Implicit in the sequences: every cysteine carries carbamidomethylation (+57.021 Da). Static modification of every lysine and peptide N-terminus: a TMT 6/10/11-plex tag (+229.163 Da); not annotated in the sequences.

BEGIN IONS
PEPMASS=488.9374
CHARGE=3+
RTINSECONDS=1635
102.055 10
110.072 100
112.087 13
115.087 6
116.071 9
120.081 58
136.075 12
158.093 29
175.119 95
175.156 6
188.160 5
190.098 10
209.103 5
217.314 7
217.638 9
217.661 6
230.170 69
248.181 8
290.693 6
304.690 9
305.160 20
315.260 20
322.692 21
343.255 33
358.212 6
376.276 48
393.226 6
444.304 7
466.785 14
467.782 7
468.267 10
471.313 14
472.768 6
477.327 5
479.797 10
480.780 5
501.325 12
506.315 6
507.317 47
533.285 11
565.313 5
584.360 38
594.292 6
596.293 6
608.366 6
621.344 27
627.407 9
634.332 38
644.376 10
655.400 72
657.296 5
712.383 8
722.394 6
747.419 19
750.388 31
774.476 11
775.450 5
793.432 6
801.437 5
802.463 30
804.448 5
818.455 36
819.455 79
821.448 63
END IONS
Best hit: LYDEAHMK
ID confidence: firm
Modified residues: only the fixed ones | Mass error: +3.8 ppm | Cleavages seen: 7 of 7 | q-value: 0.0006 | Neutral mass: 1463.790 Da | Residues whose order the peaks leave open: none
Peak identities: 102.055 imm E | 110.072 imm H | 136.075 imm Y | 230.170 whole tag | 315.260 a1 | 322.692 y3^2 | 343.255 b1 | 358.212 y4^2 | 376.276 y1 | 506.315 b2 | 507.317 y2 | 621.344 b3 | 644.376 y3 | 722.394 a4 | 750.388 b4

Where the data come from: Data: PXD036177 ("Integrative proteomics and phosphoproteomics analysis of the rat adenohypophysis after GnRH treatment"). The sample was taken from Rattus norvegicus. Conditions of this sample: material: adenohypophysis; multiplexed conditions: negative control and GnRH (gonadorelin) treated. Digestion protease: trypsin. Measured on Q Exactive HF (HCD).